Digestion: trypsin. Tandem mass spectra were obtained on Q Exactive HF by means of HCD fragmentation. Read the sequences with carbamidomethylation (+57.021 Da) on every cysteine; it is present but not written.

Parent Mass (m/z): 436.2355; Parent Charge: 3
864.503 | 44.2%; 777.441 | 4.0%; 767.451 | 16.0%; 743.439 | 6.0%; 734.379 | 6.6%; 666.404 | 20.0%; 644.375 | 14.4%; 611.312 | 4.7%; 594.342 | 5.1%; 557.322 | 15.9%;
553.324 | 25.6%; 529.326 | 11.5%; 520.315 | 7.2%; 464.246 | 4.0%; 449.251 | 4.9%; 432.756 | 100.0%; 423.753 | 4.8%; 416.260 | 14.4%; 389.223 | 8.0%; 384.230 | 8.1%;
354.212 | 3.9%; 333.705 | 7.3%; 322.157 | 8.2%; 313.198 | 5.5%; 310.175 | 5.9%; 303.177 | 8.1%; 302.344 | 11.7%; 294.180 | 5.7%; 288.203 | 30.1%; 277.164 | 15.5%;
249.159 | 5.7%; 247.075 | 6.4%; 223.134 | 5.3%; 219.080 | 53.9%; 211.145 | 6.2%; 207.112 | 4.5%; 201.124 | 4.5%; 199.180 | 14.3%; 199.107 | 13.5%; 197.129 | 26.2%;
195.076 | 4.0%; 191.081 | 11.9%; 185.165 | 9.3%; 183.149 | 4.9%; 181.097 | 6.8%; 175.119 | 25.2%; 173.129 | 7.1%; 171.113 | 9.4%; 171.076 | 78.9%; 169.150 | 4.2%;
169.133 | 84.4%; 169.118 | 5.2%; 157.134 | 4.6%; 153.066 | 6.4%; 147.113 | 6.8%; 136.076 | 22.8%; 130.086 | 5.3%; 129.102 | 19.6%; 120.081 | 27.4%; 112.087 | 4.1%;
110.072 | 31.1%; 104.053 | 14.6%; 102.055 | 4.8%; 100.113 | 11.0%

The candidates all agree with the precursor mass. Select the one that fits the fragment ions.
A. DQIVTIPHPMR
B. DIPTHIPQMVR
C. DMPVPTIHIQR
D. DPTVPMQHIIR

The answer is DMPVPTIHIQR, option C. Matches (b and y ions) = 1 for A, 1 for B, 12 for C and 4 for D.

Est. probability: 0.99
Assigned peaks: 104.053 imm(M) | 110.072 imm(H) | 112.087 imm(R-NH3) | 169.133 int(PV-CO) | 171.113 int(PT-CO) | 175.119 y1 | 181.097 int(PT-H2O) | 197.129 int(PV) | 199.107 int(PT) | 219.080 a2 | 247.075 b2 | 277.164 y4 2+ | 294.180 int(PVP) | 303.177 y2 | 333.705 y5 2+ | 354.212 y9 3+ | 384.230 y6 2+ | 416.260 y3 | 423.753 y7-H2O 2+ | 432.756 y7 2+ | 449.251 int(PTIH) | 553.324 y4 | 666.404 y5 | 767.451 y6 | 864.503 y7